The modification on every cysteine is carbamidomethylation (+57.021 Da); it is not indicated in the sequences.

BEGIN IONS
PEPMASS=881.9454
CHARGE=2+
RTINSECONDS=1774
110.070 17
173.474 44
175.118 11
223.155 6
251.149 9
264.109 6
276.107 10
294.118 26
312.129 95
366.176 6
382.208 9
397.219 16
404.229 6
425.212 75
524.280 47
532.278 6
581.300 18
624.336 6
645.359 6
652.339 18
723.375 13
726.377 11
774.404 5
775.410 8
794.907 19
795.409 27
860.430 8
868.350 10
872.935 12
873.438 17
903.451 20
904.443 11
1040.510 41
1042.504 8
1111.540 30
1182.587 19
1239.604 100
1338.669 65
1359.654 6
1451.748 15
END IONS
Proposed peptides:
1. SSHLVGAAHEELQQTR (99%)
Modifications: none
Chemical formula: C73H119N25O26
Explained intensity: 87%
Bonds covered: 13 of 15
Neutral mass: 1761.876 Da
Residues the ladder does not order: Q14-T15
Peaks accounted for: y(11) = 1239.604, b(3) = 312.129, b(4) = 425.212, y(12) = 1338.669, b(5) = 524.280, y(8) = 1040.510, y(9) = 1111.540, y(14) 2+ iso1 = 795.409, b(3)-H2O = 294.118, y(7) = 903.451, y(14) 2+ = 794.907, y(10) = 1182.587, b(7) = 652.339, b(6) = 581.300, prec-NH3 2+ = 873.438, imm(H) = 110.070, a(4) = 397.219, y(13) = 1451.748, b(8) = 723.375, prec-H2O 2+ = 872.935, y(1) = 175.118, y(13) 2+ = 726.377, int HL = 251.149, b(9) = 860.430, int HL-CO = 223.155, y(4) = 532.278, y(3) = 404.229, y(5) = 645.359, b(13) = 1359.654, y(6) = 774.404

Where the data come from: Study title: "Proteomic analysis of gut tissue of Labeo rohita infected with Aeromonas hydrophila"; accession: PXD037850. Sample organism: Labeo rohita. Proteomic comparison of intestine tissue of Labeo rohita (rohu) infected with Aeromonas hydrophila versus PBS-injected controls, sampled 48 hours after challenge. Label-free discovery proteomics on four pooled samples per group, with targeted SRM validation. Experimental condition: material: intestine tissue; treatment: vehicle (PBS injection); time: 48 hours post infection. Enzyme used for proteolysis: trypsin. Mass spectrometer: Orbitrap Fusion. Fragmentation method: HCD.